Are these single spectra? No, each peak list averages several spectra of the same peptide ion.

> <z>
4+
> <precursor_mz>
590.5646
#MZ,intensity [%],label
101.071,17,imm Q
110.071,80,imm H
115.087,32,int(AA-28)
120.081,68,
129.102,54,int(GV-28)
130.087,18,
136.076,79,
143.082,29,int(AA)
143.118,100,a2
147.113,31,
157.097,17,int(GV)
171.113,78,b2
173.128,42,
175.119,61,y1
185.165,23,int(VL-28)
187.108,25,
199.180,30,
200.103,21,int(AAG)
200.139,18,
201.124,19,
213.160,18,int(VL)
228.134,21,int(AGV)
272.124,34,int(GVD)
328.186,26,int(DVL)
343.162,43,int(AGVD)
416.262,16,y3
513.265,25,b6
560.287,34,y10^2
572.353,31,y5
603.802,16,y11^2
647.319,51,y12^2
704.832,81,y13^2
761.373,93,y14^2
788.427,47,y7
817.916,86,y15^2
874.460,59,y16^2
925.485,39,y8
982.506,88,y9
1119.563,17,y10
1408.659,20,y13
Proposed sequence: VAAGVDVLLIDSSHGHSEGVLQR
Conf.: near certain, 99%
PTMs: none | Calculated monoisotopic mass: 2358.2292 Da | Explained intensity: 80% | Bonds covered: 15 of 22 | Protein: Inosine-5'-monophosphate dehydrogenase (guaB, P0ADG7) | Protein positions: 238-260 | Stretches of unproven order: V1-A2, A3-D6, S17-E18, G19-V20, L21-Q22

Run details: The sample was prepared from Escherichia coli. Precursors were fragmented using HCD.